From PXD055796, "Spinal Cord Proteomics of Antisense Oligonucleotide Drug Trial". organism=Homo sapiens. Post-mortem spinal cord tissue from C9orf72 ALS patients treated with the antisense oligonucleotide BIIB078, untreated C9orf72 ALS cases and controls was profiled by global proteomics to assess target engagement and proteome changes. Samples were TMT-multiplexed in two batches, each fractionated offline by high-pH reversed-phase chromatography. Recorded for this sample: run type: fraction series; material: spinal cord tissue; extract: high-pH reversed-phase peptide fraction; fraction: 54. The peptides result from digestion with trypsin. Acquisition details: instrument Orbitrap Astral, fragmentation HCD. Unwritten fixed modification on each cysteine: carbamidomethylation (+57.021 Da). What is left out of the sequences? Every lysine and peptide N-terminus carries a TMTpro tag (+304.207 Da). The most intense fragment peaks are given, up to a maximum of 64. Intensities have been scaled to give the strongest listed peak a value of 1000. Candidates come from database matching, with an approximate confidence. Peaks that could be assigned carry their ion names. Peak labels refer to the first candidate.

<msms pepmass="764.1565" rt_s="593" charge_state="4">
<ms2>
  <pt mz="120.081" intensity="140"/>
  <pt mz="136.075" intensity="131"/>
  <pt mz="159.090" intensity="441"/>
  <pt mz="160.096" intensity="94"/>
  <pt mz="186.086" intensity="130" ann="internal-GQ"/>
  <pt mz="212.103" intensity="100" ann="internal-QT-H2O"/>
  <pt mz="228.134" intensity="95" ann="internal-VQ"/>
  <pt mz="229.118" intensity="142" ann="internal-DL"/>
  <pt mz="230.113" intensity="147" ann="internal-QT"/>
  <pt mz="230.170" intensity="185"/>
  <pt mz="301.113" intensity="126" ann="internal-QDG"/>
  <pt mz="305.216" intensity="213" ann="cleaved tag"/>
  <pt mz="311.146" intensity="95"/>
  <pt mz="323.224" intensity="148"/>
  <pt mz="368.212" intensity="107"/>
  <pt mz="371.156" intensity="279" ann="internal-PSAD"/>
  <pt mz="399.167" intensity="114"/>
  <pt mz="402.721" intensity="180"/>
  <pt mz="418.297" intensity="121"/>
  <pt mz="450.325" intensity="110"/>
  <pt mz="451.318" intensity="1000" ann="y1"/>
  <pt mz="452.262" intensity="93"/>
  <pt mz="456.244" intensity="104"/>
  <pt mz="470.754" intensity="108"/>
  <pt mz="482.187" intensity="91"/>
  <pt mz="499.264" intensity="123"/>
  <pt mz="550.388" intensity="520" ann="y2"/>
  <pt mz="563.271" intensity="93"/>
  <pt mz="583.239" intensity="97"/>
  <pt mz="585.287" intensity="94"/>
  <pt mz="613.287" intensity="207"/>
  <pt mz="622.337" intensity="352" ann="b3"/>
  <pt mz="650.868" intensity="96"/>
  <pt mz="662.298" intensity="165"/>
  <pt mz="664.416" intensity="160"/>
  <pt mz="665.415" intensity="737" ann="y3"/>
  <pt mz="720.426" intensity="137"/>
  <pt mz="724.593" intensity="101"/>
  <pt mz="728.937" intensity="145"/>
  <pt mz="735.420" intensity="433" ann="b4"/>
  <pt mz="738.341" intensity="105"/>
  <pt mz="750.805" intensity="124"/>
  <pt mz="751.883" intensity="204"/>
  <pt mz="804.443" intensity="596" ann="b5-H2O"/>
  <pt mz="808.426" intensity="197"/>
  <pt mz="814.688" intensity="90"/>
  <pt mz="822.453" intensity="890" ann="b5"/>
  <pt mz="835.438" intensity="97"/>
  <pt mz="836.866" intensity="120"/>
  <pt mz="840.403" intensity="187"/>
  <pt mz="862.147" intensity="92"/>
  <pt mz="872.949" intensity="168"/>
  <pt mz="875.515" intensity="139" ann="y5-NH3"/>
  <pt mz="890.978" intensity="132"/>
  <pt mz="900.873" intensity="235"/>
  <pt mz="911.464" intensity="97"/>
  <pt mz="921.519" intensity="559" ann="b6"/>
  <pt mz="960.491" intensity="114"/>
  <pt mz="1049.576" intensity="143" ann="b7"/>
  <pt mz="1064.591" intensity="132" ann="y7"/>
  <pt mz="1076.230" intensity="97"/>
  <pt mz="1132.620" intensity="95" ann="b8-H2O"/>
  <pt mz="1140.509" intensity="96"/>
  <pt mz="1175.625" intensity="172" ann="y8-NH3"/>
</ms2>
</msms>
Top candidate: TTDLSVQTPSADLEVQDGQVDVK [90%]
Modifications: only the fixed ones
Theoretical neutral mass: 3052.6061 Da
Mass error: -3.0 ppm
Cleavages seen: 9 of 22
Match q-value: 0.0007
Source protein: Protein AHNAK2 (AHNAK2, Q8IVF2)
Location: 720-742
Precursor neutral mass: 3052.597 Da
Stretches of unproven order: T1-D3, T8-Q16, D17-V20